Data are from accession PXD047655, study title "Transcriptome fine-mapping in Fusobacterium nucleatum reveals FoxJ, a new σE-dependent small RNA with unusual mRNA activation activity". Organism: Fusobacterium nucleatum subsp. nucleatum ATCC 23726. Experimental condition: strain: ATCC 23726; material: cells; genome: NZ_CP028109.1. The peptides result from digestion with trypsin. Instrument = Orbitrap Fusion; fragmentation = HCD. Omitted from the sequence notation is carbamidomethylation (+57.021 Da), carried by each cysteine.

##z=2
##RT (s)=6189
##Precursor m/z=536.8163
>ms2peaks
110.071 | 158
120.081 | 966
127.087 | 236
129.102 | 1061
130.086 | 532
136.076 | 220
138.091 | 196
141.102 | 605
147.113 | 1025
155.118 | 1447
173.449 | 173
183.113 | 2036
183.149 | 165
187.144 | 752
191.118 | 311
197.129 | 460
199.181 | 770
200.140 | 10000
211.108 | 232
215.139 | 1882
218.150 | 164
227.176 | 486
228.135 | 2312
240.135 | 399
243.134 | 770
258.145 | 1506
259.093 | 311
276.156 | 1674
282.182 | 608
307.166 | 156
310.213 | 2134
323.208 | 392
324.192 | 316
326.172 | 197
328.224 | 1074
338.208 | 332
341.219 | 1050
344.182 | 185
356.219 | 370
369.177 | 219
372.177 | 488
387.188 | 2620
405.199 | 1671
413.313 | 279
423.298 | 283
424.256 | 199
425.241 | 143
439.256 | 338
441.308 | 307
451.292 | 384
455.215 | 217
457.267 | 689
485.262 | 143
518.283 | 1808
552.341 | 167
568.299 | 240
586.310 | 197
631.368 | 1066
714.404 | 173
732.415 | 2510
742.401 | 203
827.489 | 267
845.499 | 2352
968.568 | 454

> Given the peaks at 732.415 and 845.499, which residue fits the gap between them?
The residue mass of leucine or isoleucine (L/I) is 113.084, which matches the gap of 113.084.

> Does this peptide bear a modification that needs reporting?
No reportable modification.

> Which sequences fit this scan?
NLLTLIEEK [confident]

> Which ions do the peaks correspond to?
129.102  y1-H2O
130.086  y1-NH3
147.113  y1
187.144  internal-LT-CO
197.129  internal-LT-H2O
199.181  internal-LL-CO
200.140  a2
211.108  b2-NH3
215.139  internal-LT
227.176  internal-LL
228.135  b2
243.134  internal-IE
258.145  y2-H2O
259.093  internal-EE
276.156  y2
310.213  internal-LLT-H2O
323.208  b3-H2O
324.192  b3-NH3
328.224  internal-LLT
338.208  internal-LIE-H2O
341.219  b3
356.219  internal-LIE
372.177  internal-IEE
387.188  y3-H2O
405.199  y3
424.256  b4-H2O
425.241  b4-NH3
441.308  internal-LLTL
457.267  internal-TLIE
485.262  internal-LIEE
518.283  y4
631.368  y5
714.404  y6-H2O
732.415  y6
827.489  y7-H2O
845.499  y7